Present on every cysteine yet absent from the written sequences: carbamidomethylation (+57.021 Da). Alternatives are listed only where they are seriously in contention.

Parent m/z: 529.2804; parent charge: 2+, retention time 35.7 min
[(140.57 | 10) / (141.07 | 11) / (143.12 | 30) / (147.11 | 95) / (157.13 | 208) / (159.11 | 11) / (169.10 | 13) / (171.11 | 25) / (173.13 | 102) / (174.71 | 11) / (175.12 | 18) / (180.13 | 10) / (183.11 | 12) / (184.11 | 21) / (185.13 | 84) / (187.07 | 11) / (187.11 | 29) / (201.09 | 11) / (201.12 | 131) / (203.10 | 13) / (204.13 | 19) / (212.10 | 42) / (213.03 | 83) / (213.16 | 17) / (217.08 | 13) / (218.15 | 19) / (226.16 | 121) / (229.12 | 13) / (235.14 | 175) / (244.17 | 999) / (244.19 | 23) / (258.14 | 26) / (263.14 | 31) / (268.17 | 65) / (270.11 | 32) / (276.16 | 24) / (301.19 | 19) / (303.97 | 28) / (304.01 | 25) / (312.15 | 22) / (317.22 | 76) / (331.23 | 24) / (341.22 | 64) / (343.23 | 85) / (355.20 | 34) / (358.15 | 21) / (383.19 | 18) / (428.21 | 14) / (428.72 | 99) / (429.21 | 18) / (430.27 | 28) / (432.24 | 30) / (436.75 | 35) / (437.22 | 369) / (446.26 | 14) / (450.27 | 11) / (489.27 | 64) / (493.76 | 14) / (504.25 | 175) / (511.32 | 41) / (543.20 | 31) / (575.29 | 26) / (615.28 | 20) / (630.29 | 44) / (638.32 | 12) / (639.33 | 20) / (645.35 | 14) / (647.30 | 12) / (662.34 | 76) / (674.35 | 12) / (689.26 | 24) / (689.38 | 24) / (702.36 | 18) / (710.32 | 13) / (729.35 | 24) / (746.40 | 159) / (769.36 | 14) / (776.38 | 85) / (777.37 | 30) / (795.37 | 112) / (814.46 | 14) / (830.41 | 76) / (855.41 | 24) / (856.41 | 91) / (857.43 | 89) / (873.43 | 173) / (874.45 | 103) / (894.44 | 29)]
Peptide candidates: {"ALPNSEDLAK": 0.99}
PTMs: none; Molecular formula: C45H76N12O17; Intensity explained: 27%; Backbone bonds with an ion: 8 of 9; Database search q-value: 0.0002; Protein's organism: Bos taurus; Observed mass: 1056.546 Da
Matched peaks:
147.11 → y_1+
218.15 → y_2+
331.23 → y_3+
446.26 → y_4+
662.34 → y_6+
776.38 → y_7+
873.43 → y_8+
437.22 → y_8++
493.76 → y_9++
185.13 → b_2+
201.12 → y_2-NH3+
856.41 → y_8-NH3+
428.21 → y_8-H2O++
157.13 → a_2+
543.20 → int PNSED
Apparently also in the isolation window: ALQGSLGGVEK (2+), giving y_2+ 276.16, y_4+ 432.24, y_5+ 489.27, y_7+ 689.38, y_8+ 746.40

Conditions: Taxonomy: Bos taurus. The sample: material: testes parenchyma. Enzyme used for proteolysis: trypsin. Note that the data were acquired on Q Exactive with HCD fragmentation.